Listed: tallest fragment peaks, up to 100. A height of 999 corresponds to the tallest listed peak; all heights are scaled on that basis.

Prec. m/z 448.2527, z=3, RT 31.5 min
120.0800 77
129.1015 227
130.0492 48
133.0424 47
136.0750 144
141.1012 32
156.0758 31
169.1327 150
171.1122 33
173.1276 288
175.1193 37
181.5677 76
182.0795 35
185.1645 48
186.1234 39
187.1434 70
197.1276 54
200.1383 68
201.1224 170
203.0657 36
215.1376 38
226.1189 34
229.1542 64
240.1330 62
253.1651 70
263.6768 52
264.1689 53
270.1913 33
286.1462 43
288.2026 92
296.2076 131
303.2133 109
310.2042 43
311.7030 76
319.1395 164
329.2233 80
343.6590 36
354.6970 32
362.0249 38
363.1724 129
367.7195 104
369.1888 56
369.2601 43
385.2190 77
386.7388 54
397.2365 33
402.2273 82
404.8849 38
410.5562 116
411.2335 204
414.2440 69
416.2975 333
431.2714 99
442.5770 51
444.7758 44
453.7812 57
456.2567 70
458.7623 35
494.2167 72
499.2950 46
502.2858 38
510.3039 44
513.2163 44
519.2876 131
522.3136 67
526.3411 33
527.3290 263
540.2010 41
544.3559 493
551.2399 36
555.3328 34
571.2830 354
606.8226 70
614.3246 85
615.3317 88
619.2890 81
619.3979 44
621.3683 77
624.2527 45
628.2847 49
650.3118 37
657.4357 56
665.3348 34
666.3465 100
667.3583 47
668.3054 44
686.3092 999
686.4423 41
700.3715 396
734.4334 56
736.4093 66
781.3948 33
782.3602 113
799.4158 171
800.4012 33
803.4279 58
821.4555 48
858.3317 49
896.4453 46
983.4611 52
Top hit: LRDADDLQKRL
Probability: 99%
Modified residues: none; Molecular formula: C56H99N19O19; Calculated mass: 1341.7365 Da; Precursor mass error: -0.1 ppm; Explained intensity: 39%; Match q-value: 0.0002; Protein: Apolipoprotein E (APOE, P02649); Precursor neutral mass: 1341.736 Da; Order not shown by the fragments: R10-L11
Annotated peaks: 200.1383: y3-NH3++, 253.1651: b2-NH3, 264.1689: y4-NH3++, 270.1913: b2, 286.1462: b5++, 288.2026: y2, 329.2233: y5++, 343.6590: b6++, 385.2190: b3, 386.7388: y6++, 410.5562: y10+++, 416.2975: y3, 442.5770: prec-NH3+++, 456.2567: b4, 527.3290: y4-NH3, 544.3559: y4, 571.2830: b5, 606.8226: y10-NH3++, 615.3317: y10++, 657.4357: y5, 668.3054: b6-H2O, 686.3092: b6, 782.3602: b7-NH3

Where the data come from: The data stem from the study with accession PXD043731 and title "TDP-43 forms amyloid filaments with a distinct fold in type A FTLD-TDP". The biological material was derived from Homo sapiens. Proteins were proteolysed with chymotrypsin. Mass spectrometer Orbitrap Eclipse, fragmentation HCD.